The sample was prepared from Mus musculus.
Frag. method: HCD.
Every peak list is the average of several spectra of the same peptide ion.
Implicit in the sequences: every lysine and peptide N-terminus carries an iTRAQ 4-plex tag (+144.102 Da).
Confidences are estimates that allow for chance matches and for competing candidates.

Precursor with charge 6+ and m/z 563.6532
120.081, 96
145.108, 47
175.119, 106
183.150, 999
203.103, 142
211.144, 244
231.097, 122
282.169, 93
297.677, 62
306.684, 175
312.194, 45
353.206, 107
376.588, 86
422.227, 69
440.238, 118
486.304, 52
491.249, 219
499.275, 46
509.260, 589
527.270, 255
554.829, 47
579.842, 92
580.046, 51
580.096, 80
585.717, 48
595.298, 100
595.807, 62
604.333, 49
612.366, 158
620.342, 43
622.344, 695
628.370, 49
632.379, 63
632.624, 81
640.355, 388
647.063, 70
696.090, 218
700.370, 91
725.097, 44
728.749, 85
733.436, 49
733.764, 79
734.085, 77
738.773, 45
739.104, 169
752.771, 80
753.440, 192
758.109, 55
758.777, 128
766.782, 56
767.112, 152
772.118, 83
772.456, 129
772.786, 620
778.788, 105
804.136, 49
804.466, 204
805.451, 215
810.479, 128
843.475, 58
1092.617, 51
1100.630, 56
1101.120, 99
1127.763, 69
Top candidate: HASSILPITEFSDITRRT[Phospho]PKKPLTR
Estimated confidence: 0.45
Other candidates: HASSILPITEFS[Phospho]DITRRTPKKPLTR, 0.30; HASSILPITEFSDIT[Phospho]RRTPKKPLTR, 0.10; HASSILPIT[Phospho]EFSDITRRTPKKPLTR, 0.10
The site of the modification is ambiguous.
Species: Mus musculus
Annotated peaks (first sequence):
mz,ion
175.119,y1
486.304,y4
376.588,y7^3
1092.617,y15^2
728.749,y15^3
805.451,y17^3
282.169,b1
353.206,b2
440.238,b3
527.270,b4
640.355,b5
753.440,b6
422.227,b3-18
509.260,b4-18
622.344,b5-18
499.275,a4
612.366,a5
312.194,internal-PIT
491.249,internal-ITEF
120.081,immonium F
145.108,tag ion